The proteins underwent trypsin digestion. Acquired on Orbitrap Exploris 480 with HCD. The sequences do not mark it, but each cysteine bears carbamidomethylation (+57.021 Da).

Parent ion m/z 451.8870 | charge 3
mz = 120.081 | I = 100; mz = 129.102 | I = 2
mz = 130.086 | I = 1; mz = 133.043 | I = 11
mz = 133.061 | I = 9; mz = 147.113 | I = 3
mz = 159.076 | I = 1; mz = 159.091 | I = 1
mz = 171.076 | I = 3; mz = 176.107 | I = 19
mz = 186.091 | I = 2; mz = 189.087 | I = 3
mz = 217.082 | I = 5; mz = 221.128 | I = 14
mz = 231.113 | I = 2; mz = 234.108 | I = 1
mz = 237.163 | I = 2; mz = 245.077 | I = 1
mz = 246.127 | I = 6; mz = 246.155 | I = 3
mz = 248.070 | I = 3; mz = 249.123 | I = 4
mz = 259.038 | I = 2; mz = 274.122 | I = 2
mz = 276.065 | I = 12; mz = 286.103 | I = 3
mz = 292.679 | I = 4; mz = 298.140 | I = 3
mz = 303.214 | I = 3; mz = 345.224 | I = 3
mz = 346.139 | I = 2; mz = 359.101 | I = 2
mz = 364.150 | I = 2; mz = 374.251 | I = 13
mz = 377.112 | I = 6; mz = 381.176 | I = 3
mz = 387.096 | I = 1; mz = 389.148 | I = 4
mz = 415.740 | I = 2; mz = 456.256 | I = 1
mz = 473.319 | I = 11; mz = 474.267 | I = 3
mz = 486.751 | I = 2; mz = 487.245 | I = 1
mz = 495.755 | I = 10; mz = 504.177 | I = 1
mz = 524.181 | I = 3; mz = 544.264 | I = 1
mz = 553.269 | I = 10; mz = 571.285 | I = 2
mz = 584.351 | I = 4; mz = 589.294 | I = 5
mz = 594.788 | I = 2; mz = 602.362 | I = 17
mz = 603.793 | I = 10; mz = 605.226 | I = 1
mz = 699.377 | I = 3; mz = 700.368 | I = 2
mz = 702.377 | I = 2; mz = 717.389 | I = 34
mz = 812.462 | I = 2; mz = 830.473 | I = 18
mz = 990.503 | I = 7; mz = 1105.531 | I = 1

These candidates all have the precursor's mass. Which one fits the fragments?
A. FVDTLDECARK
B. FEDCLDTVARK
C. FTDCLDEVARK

Select C (FTDCLDEVARK). Matched b and y fragment ions: 4 for A, 6 for B and 17 for C.

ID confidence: confident, 99%
Peaks accounted for: 120.081 is imm. F, 129.102 is y1-H2O, 130.086 is y1-NH3, 133.043 is imm. C(cam), 147.113 is y1, 189.087 is int. TD-CO, 217.082 is int. TD, 221.128 is a2, 231.113 is b2-H2O, 237.163 is y4^2+, 245.077 is int. DE, 246.127 is int. CL-CO, 248.070 is int. DC-CO, 249.123 is b2, 274.122 is int. CL, 276.065 is int. DC, 292.679 is y5-H2O^2+, 303.214 is y2, 346.139 is b3-H2O, 359.101 is int. TDC-H2O, 364.150 is b3, 374.251 is y3, 377.112 is int. TDC, 389.148 is int. DCL, 415.740 is y7^2+, 456.256 is int. EVAR, 473.319 is y4, 486.751 is y8-H2O^2+, 487.245 is y8-NH3^2+, 495.755 is y8^2+, 504.177 is int. DCLD, 524.181 is b4, 544.264 is y9-H2O^2+, 553.269 is y9^2+, 584.351 is y5-H2O, 594.788 is y10-H2O^2+, 602.362 is y5, 603.793 is y10^2+, 699.377 is y6-H2O, 700.368 is y6-NH3, 717.389 is y6, 812.462 is y7-H2O, 830.473 is y7, 990.503 is y8, 1105.531 is y9